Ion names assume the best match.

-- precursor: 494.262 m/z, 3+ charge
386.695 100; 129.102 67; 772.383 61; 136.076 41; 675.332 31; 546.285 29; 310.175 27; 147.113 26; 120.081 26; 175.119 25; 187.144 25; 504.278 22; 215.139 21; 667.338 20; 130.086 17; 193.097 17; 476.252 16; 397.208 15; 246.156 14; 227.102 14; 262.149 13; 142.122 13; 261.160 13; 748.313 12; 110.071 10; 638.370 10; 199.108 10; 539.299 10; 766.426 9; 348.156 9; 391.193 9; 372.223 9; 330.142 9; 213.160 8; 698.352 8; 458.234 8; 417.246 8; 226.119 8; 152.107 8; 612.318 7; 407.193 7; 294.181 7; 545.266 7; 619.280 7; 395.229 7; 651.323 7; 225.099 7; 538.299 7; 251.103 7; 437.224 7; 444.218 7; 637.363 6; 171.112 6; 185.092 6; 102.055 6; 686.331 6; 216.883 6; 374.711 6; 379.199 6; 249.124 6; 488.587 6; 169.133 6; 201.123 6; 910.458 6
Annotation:
136.076,immonium Y
175.119,y1
504.278,y4
667.338,y5
262.149,y2
391.193,y3
458.234,b4
612.318,y10^2
102.055,immonium E
686.331,b6
488.587,prec-NH3^3
910.458,y7
Peptide call: KEAELDKYLESR
Chance of being right: 0.99
Intensity explained: 18%
Bond coverage: 9 of 11
Source protein: Protein phosphatase 1A (Ppm1a, P49443)
Position in protein: 304-315
Species: Mus musculus
Order not shown by the fragments: K1-E2, A3-E4

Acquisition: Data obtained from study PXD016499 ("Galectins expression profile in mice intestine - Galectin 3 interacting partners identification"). Organism of origin: Mus musculus. Sample details: strain: C57BL/6; material: jejunum enterocytes. Proteolysis was carried out with trypsin. The technique used to fragment the peptides was HCD.